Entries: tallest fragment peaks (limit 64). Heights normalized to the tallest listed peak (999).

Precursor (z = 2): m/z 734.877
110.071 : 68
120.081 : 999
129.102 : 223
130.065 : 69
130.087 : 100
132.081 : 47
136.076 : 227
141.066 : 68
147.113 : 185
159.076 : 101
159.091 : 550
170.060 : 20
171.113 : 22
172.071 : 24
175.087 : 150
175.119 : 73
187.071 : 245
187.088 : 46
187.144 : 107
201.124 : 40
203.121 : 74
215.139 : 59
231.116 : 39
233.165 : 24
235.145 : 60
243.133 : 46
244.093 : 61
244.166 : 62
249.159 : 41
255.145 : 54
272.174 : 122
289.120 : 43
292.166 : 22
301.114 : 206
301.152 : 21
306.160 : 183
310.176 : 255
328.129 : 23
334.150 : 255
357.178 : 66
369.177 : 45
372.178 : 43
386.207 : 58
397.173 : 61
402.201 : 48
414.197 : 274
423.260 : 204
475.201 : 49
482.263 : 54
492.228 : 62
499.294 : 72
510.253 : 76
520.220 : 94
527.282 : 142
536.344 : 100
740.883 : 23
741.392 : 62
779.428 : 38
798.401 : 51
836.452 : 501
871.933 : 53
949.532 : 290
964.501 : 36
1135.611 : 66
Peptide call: GEFWLGNEIIYK
Assignment confidence: 99%
Backbone bonds with an ion: 9 of 11; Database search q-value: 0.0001; Protein match: Fibrinogen C-terminal domain-containing protein (DPMN_145812, A0A9D4J1J3); Residues: 167-178; Protein's organism: Dreissena polymorpha; Neutral mass: 1467.739 Da
Labelled peaks:
- y1, 147.113
- y2, 310.176
- y3, 423.260
- y4, 536.344
- y6, 779.428
- y7, 836.452
- y8, 949.532
- y9, 1135.611
- b2, 187.071
- b4, 520.220
- y1-H2O, 129.102
- y1-NH3, 130.087
- y2-H2O, 292.166
- a2, 159.076
- int LG, 171.113
- int GN, 172.071
- int EI-CO, 215.139
- int EI, 243.133
- int NE, 244.093
- int GNE, 301.114
- int NEI, 357.178
- int LGNE, 414.197
- immonium F, 120.081
- immonium Y, 136.076
- immonium W, 159.091

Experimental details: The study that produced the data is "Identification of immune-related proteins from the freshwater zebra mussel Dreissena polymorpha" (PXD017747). organism=Dreissena polymorpha. Enzyme used for proteolysis: trypsin. Instrument: Q Exactive HF.